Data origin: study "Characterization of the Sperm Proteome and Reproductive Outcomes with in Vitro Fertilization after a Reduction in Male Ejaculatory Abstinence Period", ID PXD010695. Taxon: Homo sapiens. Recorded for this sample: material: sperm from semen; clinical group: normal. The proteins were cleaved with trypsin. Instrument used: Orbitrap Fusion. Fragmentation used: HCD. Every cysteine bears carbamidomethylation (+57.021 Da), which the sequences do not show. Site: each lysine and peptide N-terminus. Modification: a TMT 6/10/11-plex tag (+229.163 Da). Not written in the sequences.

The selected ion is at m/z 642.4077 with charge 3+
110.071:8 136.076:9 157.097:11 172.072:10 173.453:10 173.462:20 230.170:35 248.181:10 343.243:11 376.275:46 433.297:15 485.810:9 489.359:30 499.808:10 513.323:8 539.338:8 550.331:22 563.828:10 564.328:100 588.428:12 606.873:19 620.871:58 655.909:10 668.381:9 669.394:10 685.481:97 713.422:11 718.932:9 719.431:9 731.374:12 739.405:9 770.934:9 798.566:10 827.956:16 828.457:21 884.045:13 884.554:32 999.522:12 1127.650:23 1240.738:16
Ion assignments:
* 376.28 = y(1)+ +K
* 489.36 = y(2)+ +I
* 588.43 = y(3)+ +V
* 685.48 = y(4)+ +P
* 343.24 = y(4)++
* 798.57 = y(5)+ +I
* 499.81 = b(4)++
* 1127.65 = b(5)+ +E
* 564.33 = b(5)++
* 1240.74 = b(6)+ +I
* 620.87 = b(6)++
* 669.39 = b(7)++ +P
* 718.93 = b(8)++ +V
* 136.08 = immonium Y
* 230.17 = cleaved tag
* 719.43 = b(8)++ iso1
Peptide: YKTFEIPVIK
Est. probability: 99%
Alternatives: none close
Modified residues: only the fixed ones; Protein match: Antiviral innate immune response receptor RIG-I (RIGI, O95786); Residues: 879-888; Species: Homo sapiens; Residues whose order the peaks leave open: Y1-F4